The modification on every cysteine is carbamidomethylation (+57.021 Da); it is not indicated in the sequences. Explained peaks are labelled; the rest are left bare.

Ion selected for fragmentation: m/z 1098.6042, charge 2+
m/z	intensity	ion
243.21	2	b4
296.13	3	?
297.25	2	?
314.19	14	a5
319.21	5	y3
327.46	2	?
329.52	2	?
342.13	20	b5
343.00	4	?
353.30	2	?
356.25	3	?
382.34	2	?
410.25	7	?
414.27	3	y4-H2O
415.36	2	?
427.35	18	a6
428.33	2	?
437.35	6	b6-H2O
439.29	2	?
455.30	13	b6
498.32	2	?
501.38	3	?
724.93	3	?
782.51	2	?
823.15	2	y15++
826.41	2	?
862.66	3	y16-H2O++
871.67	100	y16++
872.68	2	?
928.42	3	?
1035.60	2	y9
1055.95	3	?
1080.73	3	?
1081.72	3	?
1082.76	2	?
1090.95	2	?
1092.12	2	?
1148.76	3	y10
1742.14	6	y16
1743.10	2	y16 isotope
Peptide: GAGGVIPPNATLIFDVELIGSR
ID confidence: 0.90
Could also be: n/a
Modified residues: none
Formula: C99H162N26O30
Theoretical neutral mass: 2195.1950 Da
Share of listed intensity explained: 76%
Bond coverage: 7 of 21
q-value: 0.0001
Protein's organism: Methylorubrum extorquens
Neutral mass: 2195.194 Da
Stretches of unproven order: G1-G4, P8-L12, F14-I19, G20-R22

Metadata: The sample was prepared from Methylorubrum extorquens PA1. Conditions of this sample: strain: PA1; material: bacterial cells. The proteins were cleaved with trypsin. The instrument in this experiment was Orbitrap Fusion; ions were fragmented by HCD. Fragment masses are of low resolution, good to about 0.5 m/z.